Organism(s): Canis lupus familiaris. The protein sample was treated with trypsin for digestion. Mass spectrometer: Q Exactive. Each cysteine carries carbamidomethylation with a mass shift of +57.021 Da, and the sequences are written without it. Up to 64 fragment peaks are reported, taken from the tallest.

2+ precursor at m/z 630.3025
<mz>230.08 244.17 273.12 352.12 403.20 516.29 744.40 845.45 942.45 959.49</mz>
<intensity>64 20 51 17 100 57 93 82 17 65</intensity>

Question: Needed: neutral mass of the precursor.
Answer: (m/z − 1.00728) × 2 = 1258.590 Da.

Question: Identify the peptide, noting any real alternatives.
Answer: GGDANTDLIGGNR
Probability correct: 99%

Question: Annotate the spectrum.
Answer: y4 403.20, y5 516.29, y7 744.40, y8 845.45, y9 959.49, b3 230.08, y9-17 942.45

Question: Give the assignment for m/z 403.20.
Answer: The peak at m/z 403.20 belongs to y4, i.e. the last 4 residues (GGNR), charge 1+.

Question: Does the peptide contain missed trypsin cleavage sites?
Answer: None present.

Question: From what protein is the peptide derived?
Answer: Monocarboxylate transporter 1 (A0A8C0NWZ3), residues 225 to 237 (not unique: other genes encoding it, 4).

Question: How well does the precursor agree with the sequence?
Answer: The calculated m/z equals 630.3024; accordingly, the error equals +0.2 ppm.